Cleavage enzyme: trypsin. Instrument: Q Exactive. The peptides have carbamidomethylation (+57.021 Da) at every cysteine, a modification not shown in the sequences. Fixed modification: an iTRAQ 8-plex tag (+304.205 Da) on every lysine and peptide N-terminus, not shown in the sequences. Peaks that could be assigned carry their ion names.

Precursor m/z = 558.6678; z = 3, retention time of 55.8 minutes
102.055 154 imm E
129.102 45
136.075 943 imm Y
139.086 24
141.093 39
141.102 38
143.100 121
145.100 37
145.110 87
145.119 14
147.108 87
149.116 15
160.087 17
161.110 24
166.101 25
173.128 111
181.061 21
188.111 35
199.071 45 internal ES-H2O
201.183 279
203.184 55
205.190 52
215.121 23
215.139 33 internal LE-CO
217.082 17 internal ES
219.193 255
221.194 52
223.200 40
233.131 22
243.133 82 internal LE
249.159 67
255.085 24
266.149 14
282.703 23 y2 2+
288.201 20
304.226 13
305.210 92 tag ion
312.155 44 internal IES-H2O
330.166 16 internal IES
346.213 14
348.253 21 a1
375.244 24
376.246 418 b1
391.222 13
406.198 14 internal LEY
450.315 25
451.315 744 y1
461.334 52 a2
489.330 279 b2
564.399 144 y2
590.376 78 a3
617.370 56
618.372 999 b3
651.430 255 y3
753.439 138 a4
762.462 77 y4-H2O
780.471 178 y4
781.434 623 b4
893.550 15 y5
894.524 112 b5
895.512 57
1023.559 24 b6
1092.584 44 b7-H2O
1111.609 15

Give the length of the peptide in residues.
9 residues in total.

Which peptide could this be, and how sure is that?
ALEYIESLK
How sure: almost certain
Runners-up: n/a

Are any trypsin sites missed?
It has none.

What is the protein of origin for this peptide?
Secretogranin II (Q6GV68), residues 53 to 61.

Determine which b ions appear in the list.
b1, b2, b3, b4, b5 and b6.

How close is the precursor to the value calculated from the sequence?
The calculated m/z is 558.6693, so the error is -2.7 ppm.